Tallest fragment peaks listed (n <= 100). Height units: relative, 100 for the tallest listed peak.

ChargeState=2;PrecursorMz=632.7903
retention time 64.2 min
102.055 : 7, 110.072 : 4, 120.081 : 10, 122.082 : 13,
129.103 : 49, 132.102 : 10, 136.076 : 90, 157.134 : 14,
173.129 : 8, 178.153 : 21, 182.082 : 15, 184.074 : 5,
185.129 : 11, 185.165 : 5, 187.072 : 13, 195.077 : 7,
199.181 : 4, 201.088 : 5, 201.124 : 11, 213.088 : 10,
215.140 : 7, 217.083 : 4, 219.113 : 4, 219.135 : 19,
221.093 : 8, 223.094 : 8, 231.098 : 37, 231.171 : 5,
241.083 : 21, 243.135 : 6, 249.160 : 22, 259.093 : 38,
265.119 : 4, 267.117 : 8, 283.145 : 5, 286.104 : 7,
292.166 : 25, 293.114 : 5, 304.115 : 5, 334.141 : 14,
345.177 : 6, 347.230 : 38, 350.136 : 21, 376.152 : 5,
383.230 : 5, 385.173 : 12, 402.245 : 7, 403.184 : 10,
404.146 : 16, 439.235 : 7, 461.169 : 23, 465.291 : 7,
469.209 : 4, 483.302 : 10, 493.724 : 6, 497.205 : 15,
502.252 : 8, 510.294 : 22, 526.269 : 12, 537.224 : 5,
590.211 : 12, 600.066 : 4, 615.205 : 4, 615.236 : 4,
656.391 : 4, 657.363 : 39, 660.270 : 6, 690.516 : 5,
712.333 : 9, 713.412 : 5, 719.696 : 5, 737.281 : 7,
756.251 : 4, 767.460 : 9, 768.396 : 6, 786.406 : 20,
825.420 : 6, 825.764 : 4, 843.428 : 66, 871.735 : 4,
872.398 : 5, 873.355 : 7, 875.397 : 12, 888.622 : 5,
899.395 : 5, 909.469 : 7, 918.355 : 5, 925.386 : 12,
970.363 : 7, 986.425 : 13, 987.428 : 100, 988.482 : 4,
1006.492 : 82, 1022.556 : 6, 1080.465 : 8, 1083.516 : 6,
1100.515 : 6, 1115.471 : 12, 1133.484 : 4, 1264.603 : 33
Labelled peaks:
132.102  y1
219.135  y2
347.230  y3
510.294  y4
657.363  y5
786.406  y6
843.428  y7
1006.492  y8
259.093  b2
918.355  b7
1133.484  b9
201.124  y2-18
768.396  y6-18
825.420  y7-18
988.482  y8-18
241.083  b2-18
404.146  b3-18
461.169  b4-18
590.211  b5-18
737.281  b6-18
1115.471  b9-18
102.055  a1
231.098  a2
187.072  int(GE)
221.093  int(YG)
265.119  int(EY-28)
292.166  int(YK)
293.114  int(EY)
334.141  int(GEF)
350.136  int(EYG)
439.235  int(FYK)
497.205  int(YGEF)
526.269  int(FYKS)
120.081  imm F
136.076  imm Y
Best candidate: EEYGEFYKSL
Match confidence: high, 99%
Elemental formula: C59H81N11O20; Monoisotopic mass: 1263.5659 Da; Share of listed intensity explained: 53%; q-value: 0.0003; Measured neutral mass: 1263.566 Da; Order not fixed by the main ion series: none

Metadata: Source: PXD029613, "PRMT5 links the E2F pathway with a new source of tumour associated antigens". The origin of the sample is Homo sapiens. Experimental condition: strain: HCT116; material: colon cancer cells. Note that the peptides were measured with no protease digestion. The instrument in this experiment was Orbitrap Fusion Lumos.